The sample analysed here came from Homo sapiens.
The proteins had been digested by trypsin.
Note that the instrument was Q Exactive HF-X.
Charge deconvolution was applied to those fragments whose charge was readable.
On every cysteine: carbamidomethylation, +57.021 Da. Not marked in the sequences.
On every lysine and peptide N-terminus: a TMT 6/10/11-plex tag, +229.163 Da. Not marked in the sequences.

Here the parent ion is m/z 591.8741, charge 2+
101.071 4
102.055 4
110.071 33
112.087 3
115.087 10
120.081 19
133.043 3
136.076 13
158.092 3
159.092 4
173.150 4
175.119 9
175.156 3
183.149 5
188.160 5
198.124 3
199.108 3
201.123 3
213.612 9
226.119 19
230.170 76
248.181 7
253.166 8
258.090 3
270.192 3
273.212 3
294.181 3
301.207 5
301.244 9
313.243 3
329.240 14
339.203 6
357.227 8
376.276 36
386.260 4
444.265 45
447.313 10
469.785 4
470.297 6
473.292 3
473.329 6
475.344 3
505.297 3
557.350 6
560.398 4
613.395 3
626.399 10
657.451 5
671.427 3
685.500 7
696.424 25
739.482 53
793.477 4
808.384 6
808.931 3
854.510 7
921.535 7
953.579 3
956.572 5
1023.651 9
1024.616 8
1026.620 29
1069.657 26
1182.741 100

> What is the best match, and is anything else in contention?
1) VDIRPQLL [0.98]

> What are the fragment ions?
1182.741 -> precursor, 230.170 -> tag ion, 739.482 -> y6, 444.265 -> b2, 696.424 -> b4-NH3, 329.240 -> b1, 626.399 -> y5, 301.244 -> a1, 357.227 -> b4++, 921.535 -> b6-NH3, 854.510 -> y7, 470.297 -> y4, 557.350 -> b3, 339.203 -> internal-PQL, 101.071 -> immonium Q, 469.785 -> b6++, 793.477 -> b5-NH3, 112.087 -> immonium R-NH3

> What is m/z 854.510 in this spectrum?
The peak at m/z 854.510 comes from y7, that is, the last 7 residues (DIRPQLL), charge 1+.

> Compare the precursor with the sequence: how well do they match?
Calc. m/z 591.8740, error +0.1 ppm.